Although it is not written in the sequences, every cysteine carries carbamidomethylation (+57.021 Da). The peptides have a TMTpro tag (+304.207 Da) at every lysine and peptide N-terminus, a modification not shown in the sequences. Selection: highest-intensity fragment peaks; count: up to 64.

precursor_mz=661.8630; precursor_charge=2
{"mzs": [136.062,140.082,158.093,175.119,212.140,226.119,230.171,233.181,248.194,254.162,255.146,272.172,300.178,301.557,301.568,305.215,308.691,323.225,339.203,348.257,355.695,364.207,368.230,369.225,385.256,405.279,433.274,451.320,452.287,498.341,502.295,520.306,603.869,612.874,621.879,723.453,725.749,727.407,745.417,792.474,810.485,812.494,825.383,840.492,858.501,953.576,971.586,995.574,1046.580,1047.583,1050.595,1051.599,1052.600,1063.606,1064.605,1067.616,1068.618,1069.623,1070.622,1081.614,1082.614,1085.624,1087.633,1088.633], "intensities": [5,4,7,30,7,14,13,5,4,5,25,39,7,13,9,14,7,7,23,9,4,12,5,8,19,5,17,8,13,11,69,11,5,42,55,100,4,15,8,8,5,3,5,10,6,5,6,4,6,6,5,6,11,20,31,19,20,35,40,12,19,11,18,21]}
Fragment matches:
y1	175.119
y2	272.172
y3	385.256
y4	498.341
y6	723.453
b1	433.274
b4	825.383
y1-17	158.093
y2-18	254.162
y2-17	255.146
y3-17	368.230
y7-98	792.474
b2-98	502.295
b4-98	727.407
b5-98	840.492
b6-98	953.576
a1	405.279
parent-98(2+)	612.874
int(PQ)	226.119
int(PQL)	339.203
int(PQLL)	452.287
intact tag	305.215
First choice: QS[+79.9663]PQLLPR [high, 99%]
Modified residues: phosphorylation on S2 | Elemental formula: C49[13C]7H97N14[15N]2O18P | Mass error: +2.6 ppm | Backbone bonds with an ion: 6 of 7 | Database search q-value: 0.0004 | Source protein: Metaxin (Mtx3, D3YTP3) | Residues: 283-290 | Neutral mass: 1321.711 Da | Residues the ladder does not order: P3-Q4

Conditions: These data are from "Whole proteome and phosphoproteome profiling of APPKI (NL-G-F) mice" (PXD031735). Species: Mus musculus. Brain proteome and phosphoproteome of APP knock-in (NL-G-F) mice were profiled with TMT labelling and compared with wild type controls to understand molecular changes in amyloid pathology. Sample conditions: material: brain. The digestion used trypsin. The measurements used Q Exactive HF as the mass spectrometer and HCD for fragmentation.